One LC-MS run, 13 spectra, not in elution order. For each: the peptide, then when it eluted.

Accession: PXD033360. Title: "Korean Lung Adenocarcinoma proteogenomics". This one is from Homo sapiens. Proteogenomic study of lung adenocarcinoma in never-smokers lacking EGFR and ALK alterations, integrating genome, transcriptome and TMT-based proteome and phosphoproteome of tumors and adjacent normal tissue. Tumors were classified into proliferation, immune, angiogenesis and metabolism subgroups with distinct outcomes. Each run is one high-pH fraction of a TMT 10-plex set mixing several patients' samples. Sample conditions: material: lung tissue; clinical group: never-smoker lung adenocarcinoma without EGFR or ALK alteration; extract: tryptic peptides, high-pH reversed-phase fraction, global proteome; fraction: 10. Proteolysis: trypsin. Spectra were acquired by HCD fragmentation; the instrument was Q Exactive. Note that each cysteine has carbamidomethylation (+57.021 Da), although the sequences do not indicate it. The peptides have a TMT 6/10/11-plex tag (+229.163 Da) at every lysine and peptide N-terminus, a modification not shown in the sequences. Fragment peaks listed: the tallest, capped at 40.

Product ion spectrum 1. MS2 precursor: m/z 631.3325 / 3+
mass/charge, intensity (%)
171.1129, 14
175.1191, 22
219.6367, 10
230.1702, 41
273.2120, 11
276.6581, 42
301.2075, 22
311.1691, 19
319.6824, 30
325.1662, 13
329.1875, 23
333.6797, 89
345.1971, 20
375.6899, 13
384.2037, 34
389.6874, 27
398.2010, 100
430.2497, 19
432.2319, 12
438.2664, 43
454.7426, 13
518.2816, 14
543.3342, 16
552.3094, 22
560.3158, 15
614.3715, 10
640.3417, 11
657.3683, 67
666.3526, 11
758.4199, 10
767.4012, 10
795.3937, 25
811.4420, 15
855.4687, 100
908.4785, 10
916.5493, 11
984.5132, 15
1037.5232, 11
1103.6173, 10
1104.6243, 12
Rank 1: AHNNELEPTPGNTLR, 0.99
Peak assignments: 175.12 = y1 | 219.64 = b2(2+) | 230.17 = cleaved tag | 273.21 = a1 | 276.66 = b3(2+) | 301.21 = b1 | 325.17 = b4-NH3(2+) | 329.19 = y6(2+) | 333.68 = b4(2+) | 389.69 = b5-NH3(2+) | 398.20 = b5(2+) | 438.27 = b2 | 454.74 = b6(2+) | 552.31 = b3 | 560.32 = y5 | 640.34 = y6-NH3 | 657.37 = y6 | 666.35 = b4 | 758.42 = y7 | 767.40 = a5 | 795.39 = b5 | 855.47 = y8 | 908.48 = b6 | 984.51 = y9 | 1037.52 = b7
RT: 88.9 min

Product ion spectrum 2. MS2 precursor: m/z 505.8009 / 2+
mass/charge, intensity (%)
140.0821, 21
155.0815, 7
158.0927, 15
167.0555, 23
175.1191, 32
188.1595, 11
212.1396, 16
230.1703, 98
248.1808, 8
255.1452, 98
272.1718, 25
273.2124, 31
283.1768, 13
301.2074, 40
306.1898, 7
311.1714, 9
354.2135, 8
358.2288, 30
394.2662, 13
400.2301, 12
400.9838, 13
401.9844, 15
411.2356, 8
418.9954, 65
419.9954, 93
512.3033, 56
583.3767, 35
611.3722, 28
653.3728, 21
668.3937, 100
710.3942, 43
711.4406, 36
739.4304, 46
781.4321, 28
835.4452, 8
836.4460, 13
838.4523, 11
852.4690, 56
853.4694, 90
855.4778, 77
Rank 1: AGPGVGAPR, 0.99
Peak assignments: 155.08 = int GP | 158.09 = y1-NH3 | 175.12 = y1 | 230.17 = cleaved tag | 255.15 = y2-NH3 | 272.17 = y2 | 273.21 = a1 | 301.21 = b1 | 311.17 = int GPGV | 358.23 = b2 | 400.23 = y4 | 512.30 = b4 | 583.38 = a5 | 611.37 = b5 | 653.37 = y7 | 668.39 = b6 | 710.39 = y8 | 739.43 = b7
RT: 76.3 min

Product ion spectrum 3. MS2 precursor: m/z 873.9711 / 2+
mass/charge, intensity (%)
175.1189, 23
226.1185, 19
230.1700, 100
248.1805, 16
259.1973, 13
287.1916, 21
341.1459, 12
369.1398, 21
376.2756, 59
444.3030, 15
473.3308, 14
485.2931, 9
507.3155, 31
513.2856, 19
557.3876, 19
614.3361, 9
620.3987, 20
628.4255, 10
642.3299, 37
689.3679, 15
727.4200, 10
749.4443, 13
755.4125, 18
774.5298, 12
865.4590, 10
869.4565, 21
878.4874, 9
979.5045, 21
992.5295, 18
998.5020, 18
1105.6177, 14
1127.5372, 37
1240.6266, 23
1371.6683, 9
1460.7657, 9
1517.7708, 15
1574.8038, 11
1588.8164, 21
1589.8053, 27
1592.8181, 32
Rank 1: GPEEINEELMK, 0.99
Peak assignments: 230.17 = cleaved tag | 259.20 = a1 | 287.19 = b1 | 376.28 = y1 | 485.29 = a3 | 507.32 = y2 | 513.29 = b3 | 614.34 = a4 | 620.40 = y3 | 642.33 = b4 | 727.42 = a5 | 749.44 = y4 | 755.41 = b5 | 865.46 = precursor-NH3(2+) | 869.46 = b6 | 878.49 = y5 | 992.53 = y6 | 998.50 = b7 | 1105.62 = y7 | 1127.54 = b8 | 1240.63 = b9 | 1371.67 = b10 | 1460.77 = y10
RT: 138.0 min

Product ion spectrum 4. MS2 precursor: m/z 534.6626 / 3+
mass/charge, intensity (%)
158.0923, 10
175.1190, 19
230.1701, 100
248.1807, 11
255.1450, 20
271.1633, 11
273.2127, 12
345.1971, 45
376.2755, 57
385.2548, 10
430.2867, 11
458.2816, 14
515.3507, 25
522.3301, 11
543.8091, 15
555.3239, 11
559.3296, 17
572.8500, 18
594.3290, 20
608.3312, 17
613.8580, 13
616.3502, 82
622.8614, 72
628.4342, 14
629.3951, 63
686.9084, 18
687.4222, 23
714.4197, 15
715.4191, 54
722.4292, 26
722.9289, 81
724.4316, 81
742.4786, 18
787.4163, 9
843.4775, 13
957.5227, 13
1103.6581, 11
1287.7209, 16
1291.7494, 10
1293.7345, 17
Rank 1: DLTGVQNLRK, 0.99
Peak assignments: 230.17 = cleaved tag | 345.20 = b1 | 376.28 = y1 | 430.29 = a2 | 458.28 = b2 | 515.35 = y2-NH3 | 522.33 = y7(2+) | 559.33 = b3 | 572.85 = y8(2+) | 613.86 = b9(2+) | 616.35 = b4 | 628.43 = y3-NH3 | 629.40 = y9(2+) | 687.42 = a5 | 715.42 = b5 | 742.48 = y4-NH3 | 843.48 = b6 | 957.52 = b7
RT: 110.9 min

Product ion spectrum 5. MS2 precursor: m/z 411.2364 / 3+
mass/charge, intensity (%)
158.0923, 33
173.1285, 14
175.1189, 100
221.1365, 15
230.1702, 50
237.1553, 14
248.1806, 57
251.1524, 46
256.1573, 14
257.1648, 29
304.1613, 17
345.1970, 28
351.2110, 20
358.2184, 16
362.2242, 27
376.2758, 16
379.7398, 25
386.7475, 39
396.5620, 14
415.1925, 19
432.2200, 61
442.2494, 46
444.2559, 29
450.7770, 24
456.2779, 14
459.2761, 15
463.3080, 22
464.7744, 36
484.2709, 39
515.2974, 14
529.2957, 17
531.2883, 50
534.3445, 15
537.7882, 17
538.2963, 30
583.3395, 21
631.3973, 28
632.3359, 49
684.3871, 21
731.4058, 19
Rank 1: DRVTVQER, 0.99
Peak assignments: 158.09 = y1-NH3 | 175.12 = y1 | 230.17 = cleaved tag | 251.15 = b2(2+) | 304.16 = y2 | 345.20 = b1 | 351.21 = b4(2+) | 415.19 = y3-NH3 | 432.22 = y3 | 444.26 = y7(2+) | 464.77 = b6(2+) | 484.27 = b2-NH3 | 529.30 = b7(2+) | 531.29 = y4 | 583.34 = b3-NH3 | 632.34 = y5 | 684.39 = b4-NH3 | 731.41 = y6
RT: 64.7 min

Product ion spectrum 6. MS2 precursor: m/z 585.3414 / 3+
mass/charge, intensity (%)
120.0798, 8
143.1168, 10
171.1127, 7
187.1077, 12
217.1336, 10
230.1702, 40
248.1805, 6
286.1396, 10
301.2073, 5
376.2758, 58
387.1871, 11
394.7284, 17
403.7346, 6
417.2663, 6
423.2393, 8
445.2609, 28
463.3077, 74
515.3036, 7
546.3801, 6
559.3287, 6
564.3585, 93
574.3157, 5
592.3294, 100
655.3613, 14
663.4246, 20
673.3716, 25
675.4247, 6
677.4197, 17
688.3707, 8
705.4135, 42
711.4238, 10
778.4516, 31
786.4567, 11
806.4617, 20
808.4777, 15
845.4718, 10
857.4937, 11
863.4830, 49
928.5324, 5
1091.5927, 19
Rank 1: AGSFITGIDVTSK, 0.99
Peak assignments: 120.08 = F immonium | 143.12 = int GI-CO | 171.11 = int GI | 230.17 = cleaved tag | 286.14 = int GID | 301.21 = b1 | 376.28 = y1 | 387.19 = int TGID | 417.27 = a3 | 445.26 = b3 | 463.31 = y2 | 564.36 = y3 | 574.32 = b4-H2O | 592.33 = b4 | 663.42 = y4 | 677.42 = a5 | 705.41 = b5 | 778.45 = y5 | 806.46 = b6 | 845.47 = b7-H2O | 863.48 = b7 | 1091.59 = b9
RT: 150.1 min

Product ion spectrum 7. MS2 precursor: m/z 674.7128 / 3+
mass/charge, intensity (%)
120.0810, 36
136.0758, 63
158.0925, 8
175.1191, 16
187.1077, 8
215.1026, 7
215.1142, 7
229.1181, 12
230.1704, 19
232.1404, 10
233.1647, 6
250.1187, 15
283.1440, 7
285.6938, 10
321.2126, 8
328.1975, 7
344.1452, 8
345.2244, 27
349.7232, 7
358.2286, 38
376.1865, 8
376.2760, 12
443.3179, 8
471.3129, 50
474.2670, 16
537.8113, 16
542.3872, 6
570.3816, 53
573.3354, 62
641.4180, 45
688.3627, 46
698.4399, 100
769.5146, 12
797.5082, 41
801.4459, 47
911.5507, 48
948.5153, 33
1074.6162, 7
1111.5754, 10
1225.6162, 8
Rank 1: QIVAGVNYFLDVELGR, 0.99
Peak assignments: 120.08 = F immonium | 136.08 = Y immonium | 158.09 = y1-NH3 | 175.12 = y1 | 187.11 = int DV-CO | 215.10 = int DV | 215.11 = y2-NH3 | 229.12 = int LD | 230.17 = cleaved tag | 232.14 = y2 | 328.20 = y3-NH3 | 344.15 = int DVE | 345.22 = y3 | 358.23 = b1 | 376.19 = int FLD | 443.32 = a2 | 471.31 = b2 | 474.27 = y4 | 542.39 = a3 | 570.38 = b3 | 573.34 = y5 | 641.42 = b4 | 688.36 = y6 | 698.44 = b5 | 769.51 = a6 | 797.51 = b6 | 801.45 = y7 | 911.55 = b7 | 948.52 = y8 | 1074.62 = b8 | 1111.58 = y9 | 1225.62 = y10
RT: 171.7 min

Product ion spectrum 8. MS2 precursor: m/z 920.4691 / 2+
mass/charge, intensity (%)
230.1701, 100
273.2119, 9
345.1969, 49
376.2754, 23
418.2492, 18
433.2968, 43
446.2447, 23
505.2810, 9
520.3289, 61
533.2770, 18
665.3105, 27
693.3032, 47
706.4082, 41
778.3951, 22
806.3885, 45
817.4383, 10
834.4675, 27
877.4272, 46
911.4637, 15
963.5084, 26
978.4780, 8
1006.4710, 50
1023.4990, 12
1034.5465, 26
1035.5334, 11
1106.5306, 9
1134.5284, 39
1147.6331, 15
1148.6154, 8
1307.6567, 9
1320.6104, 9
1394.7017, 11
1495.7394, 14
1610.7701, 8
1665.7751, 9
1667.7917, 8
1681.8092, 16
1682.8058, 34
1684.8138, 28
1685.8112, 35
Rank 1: DTSCLAEQWSGK, 0.99
Peak assignments: 230.17 = cleaved tag | 345.20 = b1 | 376.28 = y1 | 418.25 = a2 | 433.30 = y2 | 446.24 = b2 | 505.28 = a3 | 520.33 = y3 | 533.28 = b3 | 665.31 = a4 | 693.30 = b4 | 706.41 = y4 | 778.40 = a5 | 806.39 = b5 | 817.44 = y5-NH3 | 834.47 = y5 | 877.43 = b6 | 911.46 = precursor-H2O(2+) | 963.51 = y6 | 978.48 = a7 | 1006.47 = b7 | 1034.55 = y7 | 1106.53 = a8 | 1134.53 = b8 | 1147.63 = y8 | 1307.66 = y9 | 1320.61 = b9 | 1394.70 = y10 | 1495.74 = y11
RT: 135.0 min

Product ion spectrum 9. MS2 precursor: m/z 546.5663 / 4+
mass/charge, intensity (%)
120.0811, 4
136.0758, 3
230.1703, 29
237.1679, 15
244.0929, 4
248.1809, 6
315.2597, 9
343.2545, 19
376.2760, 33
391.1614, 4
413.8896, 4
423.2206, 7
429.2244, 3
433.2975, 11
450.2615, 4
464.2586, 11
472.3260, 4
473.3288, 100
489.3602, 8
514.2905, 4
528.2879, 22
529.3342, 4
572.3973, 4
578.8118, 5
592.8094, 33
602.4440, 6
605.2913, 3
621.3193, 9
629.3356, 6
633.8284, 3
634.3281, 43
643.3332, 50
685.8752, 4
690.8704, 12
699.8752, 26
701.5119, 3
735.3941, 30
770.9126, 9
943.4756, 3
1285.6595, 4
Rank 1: RPEESVQETLAAAVPK, 0.99
Peak assignments: 230.17 = cleaved tag | 237.17 = y2(2+) | 376.28 = y1 | 464.26 = b6(2+) | 473.33 = y2 | 528.29 = b7(2+) | 572.40 = y3 | 592.81 = b8(2+) | 634.33 = b9-H2O(2+) | 643.33 = b9(2+) | 690.87 = b10-H2O(2+) | 699.88 = b10(2+) | 735.39 = b11(2+) | 770.91 = b12(2+) | 1285.66 = b9
RT: 135.9 min

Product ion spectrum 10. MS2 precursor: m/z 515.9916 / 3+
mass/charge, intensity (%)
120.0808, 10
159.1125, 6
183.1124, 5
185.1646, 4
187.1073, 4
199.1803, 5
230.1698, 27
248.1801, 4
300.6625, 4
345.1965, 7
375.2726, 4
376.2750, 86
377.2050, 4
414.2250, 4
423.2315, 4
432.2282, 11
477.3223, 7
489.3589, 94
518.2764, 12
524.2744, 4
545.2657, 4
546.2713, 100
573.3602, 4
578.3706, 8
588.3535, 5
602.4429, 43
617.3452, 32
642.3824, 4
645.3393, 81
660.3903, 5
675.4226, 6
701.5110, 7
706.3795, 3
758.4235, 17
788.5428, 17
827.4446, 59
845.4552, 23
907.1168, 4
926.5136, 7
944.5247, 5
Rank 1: DSNVLSVIIK, 0.99
Peak assignments: 159.11 = int SV-CO | 187.11 = int SV | 230.17 = cleaved tag | 345.20 = b1 | 376.28 = y1 | 432.23 = b2 | 489.36 = y2 | 518.28 = a3 | 546.27 = b3 | 602.44 = y3 | 617.35 = a4 | 645.34 = b4 | 701.51 = y4 | 758.42 = b5 | 788.54 = y5 | 827.44 = b6-H2O | 845.46 = b6 | 926.51 = b7-H2O | 944.52 = b7
RT: 156.3 min

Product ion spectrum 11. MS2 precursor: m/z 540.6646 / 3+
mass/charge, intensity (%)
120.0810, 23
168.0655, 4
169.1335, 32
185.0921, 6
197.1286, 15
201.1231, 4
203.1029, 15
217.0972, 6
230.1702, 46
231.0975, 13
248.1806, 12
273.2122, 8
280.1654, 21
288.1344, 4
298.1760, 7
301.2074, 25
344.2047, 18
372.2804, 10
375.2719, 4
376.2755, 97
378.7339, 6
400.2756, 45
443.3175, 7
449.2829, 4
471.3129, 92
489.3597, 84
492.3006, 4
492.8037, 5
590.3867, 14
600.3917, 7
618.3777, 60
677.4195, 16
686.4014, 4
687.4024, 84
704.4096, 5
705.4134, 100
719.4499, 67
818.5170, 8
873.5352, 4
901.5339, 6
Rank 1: AVAFSPVTELK, 0.99
Peak assignments: 120.08 = F immonium | 169.13 = int PV-CO | 185.09 = int SP | 197.13 = int PV | 201.12 = int VT | 203.10 = int TE-CO | 230.17 = cleaved tag | 231.10 = int TE | 273.21 = a1 | 280.17 = int PVT-H2O | 298.18 = int PVT | 301.21 = b1 | 372.28 = a2 | 376.28 = y1 | 400.28 = b2 | 443.32 = a3 | 449.28 = y6-H2O(2+) | 471.31 = b3 | 489.36 = y2 | 492.80 = y7-H2O(2+) | 590.39 = a4 | 600.39 = y3-H2O | 618.38 = b4 | 677.42 = a5 | 687.40 = b5-H2O | 705.41 = b5 | 719.45 = y4 | 818.52 = y5 | 873.54 = a7 | 901.53 = b7
RT: 149.3 min

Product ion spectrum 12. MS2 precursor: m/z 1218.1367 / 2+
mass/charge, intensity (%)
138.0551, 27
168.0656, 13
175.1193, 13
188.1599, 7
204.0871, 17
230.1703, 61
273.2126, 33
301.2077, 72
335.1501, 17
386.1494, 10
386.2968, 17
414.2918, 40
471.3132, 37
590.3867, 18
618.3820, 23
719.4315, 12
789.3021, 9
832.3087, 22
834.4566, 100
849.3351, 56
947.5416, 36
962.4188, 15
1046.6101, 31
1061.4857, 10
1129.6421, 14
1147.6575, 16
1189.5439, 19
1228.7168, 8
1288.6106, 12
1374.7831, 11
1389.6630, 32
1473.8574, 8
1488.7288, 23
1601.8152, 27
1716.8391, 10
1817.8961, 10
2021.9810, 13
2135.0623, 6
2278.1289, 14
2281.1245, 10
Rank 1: ALGFTDIVTVQVLPQCECR, 0.99
Peak assignments: 175.12 = y1 | 230.17 = cleaved tag | 273.21 = a1 | 301.21 = b1 | 335.15 = y2 | 386.15 = int PQC | 386.30 = a2 | 414.29 = b2 | 471.31 = b3 | 590.39 = a4 | 618.38 = b4 | 719.43 = b5 | 832.31 = y6-NH3 | 834.46 = b6 | 849.34 = y6 | 947.54 = b7 | 962.42 = y7 | 1046.61 = b8 | 1061.49 = y8 | 1129.64 = b9-H2O | 1147.66 = b9 | 1189.54 = y9 | 1228.72 = b10-H2O | 1288.61 = y10 | 1374.78 = b11 | 1389.66 = y11 | 1473.86 = b12 | 1488.73 = y12 | 1601.82 = y13 | 1716.84 = y14 | 1817.90 = y15 | 2021.98 = y17 | 2135.06 = y18
RT: 165.2 min

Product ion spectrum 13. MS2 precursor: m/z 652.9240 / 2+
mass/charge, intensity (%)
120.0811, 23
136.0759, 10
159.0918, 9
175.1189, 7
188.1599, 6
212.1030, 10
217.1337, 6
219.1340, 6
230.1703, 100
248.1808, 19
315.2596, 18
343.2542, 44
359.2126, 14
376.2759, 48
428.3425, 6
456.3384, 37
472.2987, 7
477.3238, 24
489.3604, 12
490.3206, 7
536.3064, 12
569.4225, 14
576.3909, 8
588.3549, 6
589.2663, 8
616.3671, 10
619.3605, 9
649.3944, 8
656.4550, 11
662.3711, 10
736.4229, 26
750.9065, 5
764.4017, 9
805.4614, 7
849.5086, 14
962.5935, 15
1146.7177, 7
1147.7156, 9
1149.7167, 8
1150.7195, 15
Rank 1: LIISLCK, 0.95
Peak assignments: 230.17 = cleaved tag | 315.26 = a1 | 343.25 = b1 | 376.28 = y1 | 428.34 = a2 | 456.34 = b2 | 536.31 = y2 | 569.42 = b3 | 649.39 = y3 | 656.46 = b4 | 736.42 = y4 | 849.51 = y5 | 962.59 = y6
RT: 154.7 min